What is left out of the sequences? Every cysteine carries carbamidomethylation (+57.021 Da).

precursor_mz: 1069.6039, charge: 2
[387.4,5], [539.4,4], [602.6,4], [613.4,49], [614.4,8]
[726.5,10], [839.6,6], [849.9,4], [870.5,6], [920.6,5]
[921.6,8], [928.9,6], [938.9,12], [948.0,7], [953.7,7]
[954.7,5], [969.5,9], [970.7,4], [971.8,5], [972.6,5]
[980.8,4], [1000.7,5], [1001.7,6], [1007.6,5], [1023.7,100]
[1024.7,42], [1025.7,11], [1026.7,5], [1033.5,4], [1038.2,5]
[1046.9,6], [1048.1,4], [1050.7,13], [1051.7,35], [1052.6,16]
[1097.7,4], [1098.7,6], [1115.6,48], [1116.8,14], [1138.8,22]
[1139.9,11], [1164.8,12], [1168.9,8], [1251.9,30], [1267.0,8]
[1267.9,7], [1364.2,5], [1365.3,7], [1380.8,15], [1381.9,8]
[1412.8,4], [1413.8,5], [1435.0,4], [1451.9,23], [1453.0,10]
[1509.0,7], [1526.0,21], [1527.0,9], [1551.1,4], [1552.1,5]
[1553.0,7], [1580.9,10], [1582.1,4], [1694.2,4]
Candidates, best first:
* IMTVLEANKDPSLIPEVIR (99%)
Molecular formula: C95H164N24O29S
Monoisotopic mass: 2137.1817 Da
Error: +5.4 ppm
Share of listed intensity explained: 59%
Bond coverage: 9 of 18
Protein: DHHA1 domain-containing protein (MXAN_1985, Q1DAV3)
Location: 183-201
Observed mass: 2137.193 Da
Annotation: 387.4 -> y3, 613.4 -> y5, 614.4 -> y5 M+1, 726.5 -> y6, 839.6 -> y7, 972.6 -> a9, 1000.7 -> b9, 1023.7 -> y9, 1024.7 -> y9 M+1, 1097.7 -> b10-H2O, 1098.7 -> b10-NH3, 1115.6 -> b10, 1116.8 -> b10 M+1, 1138.8 -> y10, 1139.9 -> y10 M+1, 1380.8 -> y12, 1381.9 -> y12 M+1, 1412.8 -> b13, 1451.9 -> y13, 1453.0 -> y13 M+1, 1526.0 -> b14, 1527.0 -> b14 M+1, 1580.9 -> y14, 1582.1 -> y14 M+1

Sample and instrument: Sample origin: Myxococcus xanthus DK 1622. Proteomics of Myxococcus xanthus colony boundaries formed between wild-type DK1622 and the incompatible immunity mutant ΔMXAN_0049 on agar plates. Cells from the boundary zone are compared with cells from non-boundary interaction zones (DK1622 against DK1622 and ΔMXAN_0049 against ΔMXAN_0049), with three biological replicates each. The enzyme used for digestion was trypsin. Instrument: LTQ Orbitrap Velos, CID. Fragment tolerance: 0.5 m/z.